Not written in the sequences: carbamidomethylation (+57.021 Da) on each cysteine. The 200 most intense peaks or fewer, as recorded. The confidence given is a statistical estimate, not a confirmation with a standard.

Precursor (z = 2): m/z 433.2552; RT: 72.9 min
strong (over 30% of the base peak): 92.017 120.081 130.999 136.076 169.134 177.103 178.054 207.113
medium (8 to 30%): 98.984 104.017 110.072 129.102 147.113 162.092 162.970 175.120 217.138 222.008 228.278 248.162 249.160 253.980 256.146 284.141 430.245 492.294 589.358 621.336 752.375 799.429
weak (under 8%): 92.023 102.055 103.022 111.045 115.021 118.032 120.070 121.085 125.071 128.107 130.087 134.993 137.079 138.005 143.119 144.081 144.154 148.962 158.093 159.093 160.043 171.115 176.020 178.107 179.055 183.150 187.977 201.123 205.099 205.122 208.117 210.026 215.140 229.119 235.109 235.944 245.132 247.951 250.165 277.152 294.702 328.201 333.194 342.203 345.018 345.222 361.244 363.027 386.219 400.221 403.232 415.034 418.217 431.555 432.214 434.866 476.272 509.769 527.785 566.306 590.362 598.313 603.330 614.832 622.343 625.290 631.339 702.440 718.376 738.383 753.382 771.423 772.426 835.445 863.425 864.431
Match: YILDLTK [90%]
Calculated mass: 864.4957 Da
Error: +0.2 ppm
Neutral mass: 864.496 Da
Order not shown by the fragments: none
Assigned peaks: 147.113 y1; 248.162 y2; 361.244 y3; 476.272 y4; 589.358 y5; 702.440 y6; 277.152 b2; 129.102 y1-H2O; 130.087 y1-NH3; 249.160 a2; 136.076 imm. Y; 137.079 imm. Y iso1; 250.165 a2 iso1; 590.362 y5 iso1

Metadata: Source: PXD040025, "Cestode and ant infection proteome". This sample is of Temnothorax nylanderi origin. enzyme=trypsin. Note that the data were acquired on Q Exactive HF with HCD fragmentation.